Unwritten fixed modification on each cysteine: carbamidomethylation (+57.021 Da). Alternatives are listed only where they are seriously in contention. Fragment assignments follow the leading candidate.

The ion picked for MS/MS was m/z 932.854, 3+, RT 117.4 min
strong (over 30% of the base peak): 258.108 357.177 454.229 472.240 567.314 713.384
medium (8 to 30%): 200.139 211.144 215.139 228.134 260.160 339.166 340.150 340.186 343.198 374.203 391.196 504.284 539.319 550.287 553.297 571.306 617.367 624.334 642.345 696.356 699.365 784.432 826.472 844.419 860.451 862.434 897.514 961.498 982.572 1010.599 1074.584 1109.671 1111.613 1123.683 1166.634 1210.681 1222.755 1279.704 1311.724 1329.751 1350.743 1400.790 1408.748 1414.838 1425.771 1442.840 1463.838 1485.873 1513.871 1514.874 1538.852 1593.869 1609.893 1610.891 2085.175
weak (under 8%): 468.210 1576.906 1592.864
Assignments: 260.160: y2 +LQ | 374.203: y3 +N | 713.384: y6 +PLE | 826.472: y7 +I | 982.572: y8 +R | 1111.613: y9 +E | 1210.681: y10 +V | 1311.724: y11 +T | 1425.771: y12 +N | 1538.852: y13 +L | 1609.893: y14 +A | 215.139: b2 +TI | 343.198: b3 +Q | 472.240: b4 +E | 571.306: b5 +V | 642.345: b6 +A | 699.365: b7 +G | 862.434: b8 +Y | 961.498: b9 +V | 1074.584: b10 +L | 357.177: y3-NH3 | 696.356: y6-NH3 | 1408.748: y12-NH3 | 1592.864: y14-NH3 | 454.229: b4-H2O | 553.297: b5-H2O | 624.334: b6-H2O | 844.419: b8-H2O | 200.139: LN-CO internal | 211.144: IP internal | 228.134: LN internal | 258.108: QE internal | 340.186: PLE internal | 391.196: VAGY internal | 567.314: PLENL internal | 1593.869: y14-NH3+i | 1610.891: y14+i
Matches:
  TIQEVAGYVLIALNTVERIPLENLQ (very high, 99%)
Monoisotopic mass: 2795.5433 Da
Bond coverage: 20 of 24
Source protein: Epidermal growth factor receptor (EGFR, P00533)
Position in protein: 81-105
Protein's organism: Homo sapiens
Precursor neutral mass: 2795.540 Da

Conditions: Sample origin: Homo sapiens. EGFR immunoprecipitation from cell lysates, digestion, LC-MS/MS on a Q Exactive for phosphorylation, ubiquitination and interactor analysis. Sample details: material: cells; genotype: wild type EGFR; extract: EGFR immunoprecipitate; method: AP-MS, Q Exactive. Fragmentation mode: HCD.